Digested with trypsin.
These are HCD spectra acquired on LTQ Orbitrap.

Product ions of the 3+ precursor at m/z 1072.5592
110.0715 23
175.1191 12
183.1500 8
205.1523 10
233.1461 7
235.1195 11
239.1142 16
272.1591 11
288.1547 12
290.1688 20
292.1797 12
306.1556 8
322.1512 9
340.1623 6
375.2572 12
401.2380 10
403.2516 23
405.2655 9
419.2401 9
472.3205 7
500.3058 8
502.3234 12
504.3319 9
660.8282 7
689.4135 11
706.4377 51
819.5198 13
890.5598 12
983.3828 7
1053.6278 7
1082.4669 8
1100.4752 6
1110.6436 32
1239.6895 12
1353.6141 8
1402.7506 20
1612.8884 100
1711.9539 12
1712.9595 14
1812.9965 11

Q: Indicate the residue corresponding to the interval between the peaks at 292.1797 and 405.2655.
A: The difference is 113.0858, which corresponds to leucine or isoleucine (L/I), residue mass 113.0841.

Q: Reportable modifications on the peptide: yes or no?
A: Yes, this peptide carries a deuterated dimethyl label on the N-terminus.

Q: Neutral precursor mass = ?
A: By the relation M = (m/z − 1.00728) × 3, M is 3214.656 Da.

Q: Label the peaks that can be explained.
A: y(1) at 175.1191, y(4) at 472.3205, y(6) at 706.4377, y(7) at 819.5198, y(8) at 890.5598, y(9) at 1053.6278, y(10) at 1110.6436, y(11) at 1239.6895, y(12) at 1402.7506, y(14) at 1612.8884, y(15) at 1711.9539, y(16) at 1812.9965, b(3) at 292.1797, b(4) at 405.2655, b(5) at 504.3319, y(6)-NH3 at 689.4135, internal-PH at 235.1195, internal-TH at 239.1142, internal-TGI at 272.1591, internal-PHA at 306.1556, internal-THT-H2O at 322.1512, internal-THT at 340.1623, internal-ALPH at 419.2401, imm H at 110.0715, y(15) M+1 at 1712.9595

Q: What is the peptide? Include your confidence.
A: (+32.06)-TTGIVMDSGDGVTHTVPIYEGYALPHAILR
Match confidence: 0.90
Runners-up: none found

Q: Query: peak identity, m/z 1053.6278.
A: Identity of m/z 1053.6278: y(9) - the last 9 residues (YALPHAILR), charge 1+.